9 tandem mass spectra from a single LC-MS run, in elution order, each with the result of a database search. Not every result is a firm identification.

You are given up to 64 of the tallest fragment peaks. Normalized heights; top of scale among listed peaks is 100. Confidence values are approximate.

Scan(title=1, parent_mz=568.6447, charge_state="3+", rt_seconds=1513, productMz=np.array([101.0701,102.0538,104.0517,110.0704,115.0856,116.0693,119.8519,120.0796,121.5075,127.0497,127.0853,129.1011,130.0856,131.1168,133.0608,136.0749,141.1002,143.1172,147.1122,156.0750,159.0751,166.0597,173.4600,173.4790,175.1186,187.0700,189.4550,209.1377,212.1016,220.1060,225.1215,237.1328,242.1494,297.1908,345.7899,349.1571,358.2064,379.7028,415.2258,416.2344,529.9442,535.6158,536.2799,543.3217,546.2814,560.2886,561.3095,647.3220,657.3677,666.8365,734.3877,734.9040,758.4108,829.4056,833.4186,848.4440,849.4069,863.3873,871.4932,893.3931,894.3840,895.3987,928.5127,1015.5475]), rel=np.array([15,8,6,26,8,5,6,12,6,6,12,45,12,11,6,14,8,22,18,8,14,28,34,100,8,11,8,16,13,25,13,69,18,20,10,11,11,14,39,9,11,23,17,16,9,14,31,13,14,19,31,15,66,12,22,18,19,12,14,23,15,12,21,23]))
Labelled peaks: 147.1122 is y1 +K; 358.2064 is y3 +PN; 543.3217 is y4 +K[+57.0215]; 657.3677 is y5 +N; 758.4108 is y6 +T; 871.4932 is y7 +I; 928.5127 is y8 +G; 1015.5475 is y9 +S; 734.3877 is y14^2; 535.6158 is y15^3 +H; 237.1328 is b2 +VH; 561.3095 is b6; 833.4186 is b9 +QSG; 129.1011 is y1-H2O; 130.0856 is y1-NH3; 379.7028 is b8-H2O^2; 209.1377 is a2; 212.1016 is internal GPG; 349.1571 is internal HGPG; 101.0701 is imm(Q); 110.0704 is imm(H)
Top candidate: VHGPGLQSGITNK[+57.0215]PNK (65%)
Neutral mass: 1702.912 Da

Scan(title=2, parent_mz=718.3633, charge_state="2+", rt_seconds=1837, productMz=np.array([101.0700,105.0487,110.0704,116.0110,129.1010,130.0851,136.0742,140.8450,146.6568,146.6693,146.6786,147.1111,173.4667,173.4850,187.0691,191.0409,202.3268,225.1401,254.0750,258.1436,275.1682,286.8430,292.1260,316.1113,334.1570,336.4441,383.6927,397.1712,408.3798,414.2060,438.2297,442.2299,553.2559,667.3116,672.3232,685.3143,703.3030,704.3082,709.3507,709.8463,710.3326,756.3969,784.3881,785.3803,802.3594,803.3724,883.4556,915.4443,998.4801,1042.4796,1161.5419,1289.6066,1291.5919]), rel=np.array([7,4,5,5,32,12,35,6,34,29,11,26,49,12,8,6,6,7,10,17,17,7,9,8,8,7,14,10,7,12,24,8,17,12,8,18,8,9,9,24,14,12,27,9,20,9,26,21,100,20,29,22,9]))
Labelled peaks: 147.1111 is y1 +K; 275.1682 is y2 +Q; 438.2297 is y3 +Y; 553.2559 is y4 +D; 414.2060 is b3 +[+57.0215]-RAE; 685.3143 is b6 +PSS; 784.3881 is b7 +V; 883.4556 is b8 +V; 442.2299 is b8^2; 998.4801 is b9 +D; 1161.5419 is b10 +Y; 1289.6066 is b11 +Q; 129.1010 is y1-H2O; 130.0851 is y1-NH3; 258.1436 is y2-NH3; 667.3116 is b6-H2O; 334.1570 is b6-H2O^2; 383.6927 is b7-H2O^2; 756.3969 is a7; 709.3507 is precursor-H2O^2; 709.8463 is precursor-NH3^2; 292.1260 is internal YQ; 101.0700 is imm(Q); 136.0742 is imm(Y)
Top candidate: [+57.0215]-RAEPSSVVDYQK (45%); alternatively RAE[+57.0215]PSSVVDYQK (20%)
Neutral mass: 1434.712 Da

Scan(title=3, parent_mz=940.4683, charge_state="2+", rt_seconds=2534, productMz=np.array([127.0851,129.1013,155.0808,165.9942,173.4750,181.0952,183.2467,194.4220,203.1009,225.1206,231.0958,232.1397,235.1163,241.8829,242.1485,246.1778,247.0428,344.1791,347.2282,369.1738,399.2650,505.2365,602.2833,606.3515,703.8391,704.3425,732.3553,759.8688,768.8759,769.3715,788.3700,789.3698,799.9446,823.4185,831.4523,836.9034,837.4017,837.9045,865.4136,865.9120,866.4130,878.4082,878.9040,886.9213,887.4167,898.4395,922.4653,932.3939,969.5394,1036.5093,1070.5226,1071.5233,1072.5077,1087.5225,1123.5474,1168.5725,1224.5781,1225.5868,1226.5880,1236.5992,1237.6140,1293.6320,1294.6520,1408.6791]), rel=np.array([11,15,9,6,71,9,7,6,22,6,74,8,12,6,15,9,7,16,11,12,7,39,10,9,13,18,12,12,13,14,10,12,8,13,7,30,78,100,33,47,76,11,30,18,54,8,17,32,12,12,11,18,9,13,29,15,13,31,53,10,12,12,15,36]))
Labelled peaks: 246.1778 is y2 +VK; 347.2282 is y3 +T; 606.3515 is y6 +STA; 922.4653 is y9 +STQ; 1036.5093 is y10 +N; 1123.5474 is y11 +S; 1293.6320 is y13 +GL; 1408.6791 is y14 +N[+0.9840]; 768.8759 is y15^2 +Q; 231.0958 is b2 +TE; 344.1791 is b3 +I; 129.1013 is y1-H2O; 759.8688 is y15-H2O^2; 203.1009 is a2; 769.3715 is y15^2+i
Top candidate: TEIQN[+0.9840]GLSNSTQSTATVK (65%)
Neutral mass: 1878.922 Da

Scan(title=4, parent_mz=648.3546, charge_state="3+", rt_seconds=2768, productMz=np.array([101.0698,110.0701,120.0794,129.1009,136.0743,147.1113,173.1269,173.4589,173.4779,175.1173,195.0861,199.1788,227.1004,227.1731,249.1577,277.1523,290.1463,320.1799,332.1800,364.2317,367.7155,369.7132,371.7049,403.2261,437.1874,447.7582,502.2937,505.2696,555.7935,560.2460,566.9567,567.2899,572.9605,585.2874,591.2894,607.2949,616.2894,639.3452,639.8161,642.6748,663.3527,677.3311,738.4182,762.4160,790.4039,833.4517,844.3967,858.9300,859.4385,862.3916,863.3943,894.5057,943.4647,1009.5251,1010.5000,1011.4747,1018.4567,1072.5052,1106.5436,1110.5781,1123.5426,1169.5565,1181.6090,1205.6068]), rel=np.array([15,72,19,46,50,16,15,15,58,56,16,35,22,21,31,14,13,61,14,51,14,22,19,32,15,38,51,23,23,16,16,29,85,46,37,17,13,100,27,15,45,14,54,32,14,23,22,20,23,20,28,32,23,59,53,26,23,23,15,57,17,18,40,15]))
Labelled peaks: 175.1173 is y1 +R; 290.1463 is y2 +D; 403.2261 is y3 +I; 502.2937 is y4 +V; 639.3452 is y5 +H; 320.1799 is y5^2; 738.4182 is y6 +V; 369.7132 is y6^2; 894.5057 is y8 +GV; 447.7582 is y8^2; 1009.5251 is y9 +N[+0.9840]; 505.2696 is y9^2; 1110.5781 is y10 +T; 555.7935 is y10^2; 1181.6090 is y11 +A; 790.4039 is y15^2; 858.9300 is y16^2 +H; 572.9605 is y16^3; 227.1731 is b2 +II; 364.2317 is b3 +H; 663.3527 is b6 +GNQ; 332.1800 is b6^2; 762.4160 is b7 +V; 833.4517 is b8 +A; 1106.5436 is b11 +TN[+0.9840]G; 1205.6068 is b12 +V; 199.1788 is a2; 642.6748 is precursor-NH3^3; 195.0861 is internal HG; 437.1874 is internal HGNQ; 101.0698 is imm(Q); 110.0701 is imm(H); 859.4385 is y16^2+i
Top candidate: IIHGNQVATN[+0.9840]GVVHVIDR (99%)
Formula: C84H139N27O26
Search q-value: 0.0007
Neutral mass: 1942.042 Da

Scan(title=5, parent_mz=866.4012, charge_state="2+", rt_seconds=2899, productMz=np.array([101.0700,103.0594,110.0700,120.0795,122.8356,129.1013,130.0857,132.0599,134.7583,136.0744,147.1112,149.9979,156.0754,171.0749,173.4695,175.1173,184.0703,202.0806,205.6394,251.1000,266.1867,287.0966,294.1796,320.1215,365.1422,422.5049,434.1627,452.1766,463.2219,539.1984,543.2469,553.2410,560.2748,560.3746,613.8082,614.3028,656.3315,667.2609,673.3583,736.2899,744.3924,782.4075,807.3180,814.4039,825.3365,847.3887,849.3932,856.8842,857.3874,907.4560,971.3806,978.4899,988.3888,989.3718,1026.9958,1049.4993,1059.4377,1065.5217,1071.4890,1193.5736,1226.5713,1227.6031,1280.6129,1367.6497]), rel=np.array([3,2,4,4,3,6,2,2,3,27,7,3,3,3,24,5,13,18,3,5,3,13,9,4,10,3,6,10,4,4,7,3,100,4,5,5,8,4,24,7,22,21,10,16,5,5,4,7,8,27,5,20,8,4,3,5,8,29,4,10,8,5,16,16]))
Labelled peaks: 175.1173 is y1 +R; 463.2219 is y5; 560.2748 is y6 +P; 673.3583 is y7 +L; 744.3924 is y8 +A; 907.4560 is y9 +Y; 978.4899 is y10 +A; 1065.5217 is y11 +S; 1193.5736 is y12 +Q; 1280.6129 is y13 +S; 1367.6497 is y14 +S; 202.0806 is b2 +[+57.0215]-SG; 365.1422 is b3 +Y; 452.1766 is b4 +S; 539.1984 is b5 +S; 667.2609 is b6 +Q; 825.3365 is b8 +SA; 988.3888 is b9 +Y; 1059.4377 is b10 +A; 543.2469 is y6-NH3; 656.3315 is y7-NH3; 184.0703 is b2-H2O; 434.1627 is b4-H2O; 736.2899 is b7-H2O; 807.3180 is b8-H2O; 857.3874 is precursor-H2O^2; 251.1000 is internal YS; 101.0700 is imm(Q); 136.0744 is imm(Y)
Top candidate: [+57.0215]-SGYSSQSAYALPGGSSR (70%)
Neutral mass: 1730.788 Da

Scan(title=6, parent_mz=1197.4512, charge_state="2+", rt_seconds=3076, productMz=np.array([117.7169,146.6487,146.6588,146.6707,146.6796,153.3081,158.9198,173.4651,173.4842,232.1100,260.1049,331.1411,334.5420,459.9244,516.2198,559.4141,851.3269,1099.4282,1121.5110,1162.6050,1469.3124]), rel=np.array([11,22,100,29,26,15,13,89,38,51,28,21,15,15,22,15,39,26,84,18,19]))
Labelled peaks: 851.3269 is y7; 1099.4282 is y9 +FT; 260.1049 is b2 +C[+57.0215]V; 331.1411 is b3 +A; 516.2198 is b5 +GQ; 232.1100 is a2
Top candidate: C[+57.0215]VAGQC[+57.0215]VC[+57.0215]DEDFTGEDC[+57.0215]SQR via the M+1 peak (90%)
Formula: C91H141N29O39S4
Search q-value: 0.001
Neutral mass: 2392.888 Da (M+1 peak)

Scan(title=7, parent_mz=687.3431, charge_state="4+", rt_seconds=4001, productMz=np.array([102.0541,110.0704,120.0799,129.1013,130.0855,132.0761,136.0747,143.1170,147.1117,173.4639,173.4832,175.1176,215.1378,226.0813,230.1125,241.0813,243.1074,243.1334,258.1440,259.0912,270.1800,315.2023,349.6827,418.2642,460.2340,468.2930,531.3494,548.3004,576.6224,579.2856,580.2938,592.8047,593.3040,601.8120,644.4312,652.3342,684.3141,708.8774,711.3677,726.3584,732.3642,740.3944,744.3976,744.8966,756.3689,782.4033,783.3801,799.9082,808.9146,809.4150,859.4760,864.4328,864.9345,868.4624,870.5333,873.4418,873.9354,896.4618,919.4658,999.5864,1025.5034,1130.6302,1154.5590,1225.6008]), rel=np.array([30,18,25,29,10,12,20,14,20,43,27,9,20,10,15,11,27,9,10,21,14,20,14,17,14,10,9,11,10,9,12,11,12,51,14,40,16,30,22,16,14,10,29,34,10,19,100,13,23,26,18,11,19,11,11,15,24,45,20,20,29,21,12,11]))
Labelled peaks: none
Top candidate: no peptide assigned
Neutral mass: 2745.343 Da

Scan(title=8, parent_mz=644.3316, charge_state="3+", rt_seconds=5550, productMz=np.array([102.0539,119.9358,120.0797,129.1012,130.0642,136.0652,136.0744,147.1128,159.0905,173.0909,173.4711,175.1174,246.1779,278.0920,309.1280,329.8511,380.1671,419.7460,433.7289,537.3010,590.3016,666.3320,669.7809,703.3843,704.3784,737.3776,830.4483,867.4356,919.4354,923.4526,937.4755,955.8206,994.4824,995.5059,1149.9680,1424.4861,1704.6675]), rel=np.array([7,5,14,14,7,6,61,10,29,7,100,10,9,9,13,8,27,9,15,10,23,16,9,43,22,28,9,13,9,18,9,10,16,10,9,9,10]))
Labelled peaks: 147.1128 is y1 +K; 246.1779 is y2 +V; 537.3010 is y5 +AGY; 666.3320 is y6 +E; 737.3776 is y7 +A; 923.4526 is y8 +W; 994.4824 is y9 +A; 309.1280 is b3 +[+43.0058]-GHA; 380.1671 is b4 +A; 590.3016 is b6 +PI; 703.3843 is b7 +L; 433.7289 is b8^2 +Y; 937.4755 is b9 +A; 129.1012 is y1-H2O; 102.0539 is imm(E); 136.0744 is imm(Y); 159.0905 is imm(W)
Top candidate: [+43.0058]-GHAAPILYAAWAEAGYVK (85%)
Formula: C91H131N23O24
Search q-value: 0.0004
Neutral mass: 1929.973 Da

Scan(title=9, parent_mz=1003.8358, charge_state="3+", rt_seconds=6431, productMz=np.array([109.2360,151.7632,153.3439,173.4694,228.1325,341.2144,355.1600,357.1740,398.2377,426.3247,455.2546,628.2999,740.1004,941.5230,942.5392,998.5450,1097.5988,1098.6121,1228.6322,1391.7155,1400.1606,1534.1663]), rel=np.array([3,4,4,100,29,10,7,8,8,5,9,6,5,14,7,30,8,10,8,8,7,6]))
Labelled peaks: 941.5230 is y8; 998.5450 is y9 +G; 1097.5988 is y10 +V; 1391.7155 is y12 +YM; 228.1325 is b2 +[+43.0058]-AI; 341.2144 is b3 +L; 398.2377 is b4 +G; 455.2546 is b5 +G; 355.1600 is internal PEQ; 357.1740 is internal LGGE
Top candidate: [+43.0058]-AILGGEYDALPEQAFYMVGPIEEVVQK (40%)
Neutral mass: 3008.486 Da

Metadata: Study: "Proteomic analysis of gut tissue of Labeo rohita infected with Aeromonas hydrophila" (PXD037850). The biological material was derived from Labeo rohita. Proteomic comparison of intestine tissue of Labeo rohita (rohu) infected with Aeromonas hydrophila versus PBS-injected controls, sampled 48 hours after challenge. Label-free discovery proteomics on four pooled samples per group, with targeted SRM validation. Digestion of the proteins employed trypsin. Recorded with HCD fragmentation (instrument: Orbitrap Fusion).